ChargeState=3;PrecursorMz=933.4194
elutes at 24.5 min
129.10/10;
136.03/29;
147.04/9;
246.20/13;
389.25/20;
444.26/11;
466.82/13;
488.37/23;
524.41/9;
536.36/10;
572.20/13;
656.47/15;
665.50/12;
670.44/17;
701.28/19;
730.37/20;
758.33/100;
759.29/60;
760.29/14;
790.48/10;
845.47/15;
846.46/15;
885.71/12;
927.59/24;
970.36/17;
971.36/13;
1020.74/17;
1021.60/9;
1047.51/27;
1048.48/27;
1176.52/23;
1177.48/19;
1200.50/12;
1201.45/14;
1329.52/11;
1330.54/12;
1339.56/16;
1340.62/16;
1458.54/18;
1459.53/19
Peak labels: 147.04 y1 | 389.25 y3 | 488.37 y4 | 701.28 y6 | 758.33 y7 | 845.47 y8 | 466.82 y9++ | 1047.51 y10 | 524.41 y10++ | 1176.52 y11 | 1339.56 y12 | 670.44 y12++ | 444.26 b4 | 1201.45 b10 | 1330.54 b11 | 1459.53 b12 | 730.37 b12++ | 129.10 y1-H2O | 790.48 y14-H2O++ | 1020.74 y18++ or b17++ | 927.59 precursor-H2O+++ | 136.03 imm Y | 1177.48 y11 iso1 | 1340.62 y12 iso1
Candidate: ASERWQ[+0.9840]PDTEEEYEDSSGNVVNKK
Match confidence: 85%
Alternatives: ASERWQPDTEEEYEDSSGN[+0.9840]VVNKK 5%
The peaks do not settle the modification site.
Chemical formula: C117H176N32O48
Monoisotopic mass: 2797.2315 Da
Error: +1.7 ppm
Backbone bonds with an ion: 13 of 23
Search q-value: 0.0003
Residues whose order the peaks leave open: A1-R4, W5-E10, N19-V20, N22-K23

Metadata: Enzyme: trypsin. Mass spectrometer Orbitrap Fusion, fragmentation HCD. Fragment tolerance: 0.5 m/z.